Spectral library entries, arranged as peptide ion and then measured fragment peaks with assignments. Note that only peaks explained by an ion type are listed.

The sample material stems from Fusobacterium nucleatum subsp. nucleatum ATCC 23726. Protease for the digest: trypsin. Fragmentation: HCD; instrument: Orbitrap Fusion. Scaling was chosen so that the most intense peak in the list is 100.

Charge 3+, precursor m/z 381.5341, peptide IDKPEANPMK
786.383 : 20 = y7
769.359 : 2 = y7-NH3
689.330 : 7 = y6
671.319 : 2 = y6-H2O
640.279 : 2 = internal PEANPM
560.287 : 9 = y5
509.236 : 6 = internal PEANP
489.250 : 5 = y4
472.223 : 4 = y4-NH3
471.239 : 2 = y4-H2O
412.184 : 27 = internal PEAN
393.695 : 5 = y7++
375.207 : 39 = y3
357.196 : 2 = y3-H2O
343.144 : 2 = internal NPM
341.183 : 2 = internal DKP
315.131 : 2 = internal EAN
298.140 : 16 = internal PEA
297.120 : 2 = internal EAN-H2O
283.141 : 2 = internal ANP
278.154 : 12 = y2
260.143 : 2 = y2-H2O
201.124 : 3 = a2
188.107 : 2 = y3++
147.113 : 22 = y1
130.086 : 15 = y1-NH3
129.102 : 100 = y1-H2O
P(correct): 99%

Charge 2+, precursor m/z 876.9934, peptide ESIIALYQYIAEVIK
1310.740 : 33 = y11
1239.700 : 24 = y10
1126.617 : 46 = y9
963.551 : 19 = y8
835.495 : 33 = y7
672.432 : 22 = y6
568.278 : 17 = internal LYQY
559.347 : 47 = y5
496.278 : 35 = b5-H2O
488.310 : 24 = y4
455.194 : 20 = internal YQY
425.241 : 28 = b4-H2O
413.241 : 21 = internal IAEV
405.214 : 33 = internal LYQ
359.267 : 19 = y3
348.192 : 17 = internal ALY
330.167 : 55 = b3
314.172 : 18 = internal IAE
312.156 : 100 = b3-H2O
300.156 : 40 = internal AEV
298.213 : 20 = internal IIA
260.198 : 44 = y2
217.082 : 47 = b2
199.072 : 52 = b2-H2O
147.113 : 44 = y1
P(correct): 99%

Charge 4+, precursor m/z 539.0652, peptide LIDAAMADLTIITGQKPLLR
1239.778 : 6 = y11
1138.731 : 11 = y10
1025.648 : 63 = y9
1008.627 : 5 = y9-NH3
912.564 : 100 = y8
895.540 : 9 = y8-NH3
811.516 : 61 = y7
801.383 : 8 = b8
794.491 : 4 = y7-NH3
760.963 : 4 = y14-H2O++
754.495 : 11 = y6
626.436 : 25 = y5
620.394 : 20 = y11++
615.318 : 8 = b6
569.870 : 20 = y10++
513.328 : 44 = y9++
498.341 : 72 = y4
484.277 : 18 = b5
481.314 : 6 = y4-NH3
456.786 : 44 = y8++
456.282 : 7 = a5
413.240 : 10 = b4
406.262 : 12 = y7++
401.204 : 6 = internal ADLT
389.150 : 14 = internal DAAM
371.193 : 29 = internal IDAA
342.203 : 16 = b3
330.167 : 8 = internal DLT
328.224 : 7 = internal LTI
318.112 : 11 = internal MAD
312.156 : 11 = internal DLT-H2O
310.213 : 7 = internal LTI-H2O
300.156 : 12 = internal IDA
287.136 : 7 = internal TGQ
274.123 : 4 = internal AAM
258.109 : 42 = internal DAA
229.119 : 11 = internal ID
227.176 : 18 = b2
215.139 : 39 = internal LT
211.145 : 5 = internal PL
203.085 : 8 = internal AM
201.124 : 15 = internal ID-CO
199.181 : 64 = a2
197.129 : 7 = internal LT-H2O
187.144 : 57 = internal LT-CO
187.072 : 33 = internal DA
175.119 : 17 = y1
175.090 : 9 = internal AM-CO
159.077 : 18 = internal TG
P(correct): 99%